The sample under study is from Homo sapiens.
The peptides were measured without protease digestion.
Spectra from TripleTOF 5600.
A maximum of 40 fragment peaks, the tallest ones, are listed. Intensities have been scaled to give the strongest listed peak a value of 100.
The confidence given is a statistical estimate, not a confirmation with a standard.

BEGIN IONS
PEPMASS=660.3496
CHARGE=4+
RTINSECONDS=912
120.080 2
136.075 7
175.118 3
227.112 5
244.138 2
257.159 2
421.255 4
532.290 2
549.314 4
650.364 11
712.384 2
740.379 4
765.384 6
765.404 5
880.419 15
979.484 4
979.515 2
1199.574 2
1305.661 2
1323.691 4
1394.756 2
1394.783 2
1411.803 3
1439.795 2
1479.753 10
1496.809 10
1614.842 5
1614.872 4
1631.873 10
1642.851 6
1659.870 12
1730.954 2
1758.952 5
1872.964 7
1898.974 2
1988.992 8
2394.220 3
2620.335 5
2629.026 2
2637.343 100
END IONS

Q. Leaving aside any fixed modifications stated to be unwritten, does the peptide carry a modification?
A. No modifications to list.

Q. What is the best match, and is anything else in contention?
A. SRPGRGEPRFISVGYVDDTQFVR, probability 99%

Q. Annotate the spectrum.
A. 120.08 [F immonium] | 136.08 [Y immonium] | 175.12 [y(1)+] | 227.11 [b(2)-NH3+] | 244.14 [b(2)+] | 257.16 [y(2)-NH3+] | 421.26 [y(3)+] | 532.29 [y(4)-NH3+] | 549.31 [y(4)+] | 650.36 [y(5)+] | 712.38 [a(7)+] | 740.38 [b(7)+] | 765.38 [y(6)+] | 880.42 [y(7)+] | 979.48 [y(8)+] | 1199.57 [y(10)+] | 1323.69 [b(12)-NH3+] | 1411.80 [a(13)+] | 1439.80 [b(13)+] | 1496.81 [b(14)+] | 1631.87 [a(15)+] | 1642.85 [b(15)-NH3+] | 1659.87 [b(15)+] | 1730.95 [a(16)+] | 1758.95 [b(16)+] | 1898.97 [y(16)+] | 1988.99 [b(18)+]

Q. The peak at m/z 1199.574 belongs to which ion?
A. The peak at m/z 1199.574 comes from y(10)+, that is, the last 10 residues (GYVDDTQFVR), charge 1+.

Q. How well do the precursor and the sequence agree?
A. Calc. m/z 660.3426, error +10.6 ppm.

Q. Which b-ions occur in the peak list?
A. b2, b7, b13, b14, b15, b16 and b18.

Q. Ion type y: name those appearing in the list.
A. y1, y3, y4, y5, y6, y7, y8, y10 and y16.